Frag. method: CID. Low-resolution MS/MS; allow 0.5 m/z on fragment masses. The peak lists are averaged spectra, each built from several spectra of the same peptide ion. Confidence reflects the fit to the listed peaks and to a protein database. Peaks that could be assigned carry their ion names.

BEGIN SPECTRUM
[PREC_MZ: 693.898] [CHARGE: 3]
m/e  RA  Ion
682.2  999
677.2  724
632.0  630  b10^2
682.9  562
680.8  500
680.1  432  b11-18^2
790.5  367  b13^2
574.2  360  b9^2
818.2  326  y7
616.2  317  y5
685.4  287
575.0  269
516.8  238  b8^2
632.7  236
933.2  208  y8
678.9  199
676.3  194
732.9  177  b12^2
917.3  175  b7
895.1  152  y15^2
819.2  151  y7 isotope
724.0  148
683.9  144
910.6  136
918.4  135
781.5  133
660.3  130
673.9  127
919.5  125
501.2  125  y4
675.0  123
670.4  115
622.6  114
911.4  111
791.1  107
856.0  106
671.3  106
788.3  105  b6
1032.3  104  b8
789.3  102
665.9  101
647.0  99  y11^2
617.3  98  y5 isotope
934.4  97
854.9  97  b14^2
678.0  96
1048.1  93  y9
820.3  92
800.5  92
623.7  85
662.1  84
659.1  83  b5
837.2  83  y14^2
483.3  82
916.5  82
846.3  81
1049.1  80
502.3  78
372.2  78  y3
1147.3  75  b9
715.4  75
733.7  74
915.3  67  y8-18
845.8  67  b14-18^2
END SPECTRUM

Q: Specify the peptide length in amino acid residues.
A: The peptide has 17 residues.

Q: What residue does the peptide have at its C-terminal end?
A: Residue: histidine (H).

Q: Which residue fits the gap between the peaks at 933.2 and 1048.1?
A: Delta = 114.9; match: aspartate (D) (residue mass 115.0).

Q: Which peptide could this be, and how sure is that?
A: YQDHDEEDDDDSDEESH - 99%

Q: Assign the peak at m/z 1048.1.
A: Ion y9 is the peak at m/z 1048.1: the last 9 residues (DDDSDEESH), charge 1+.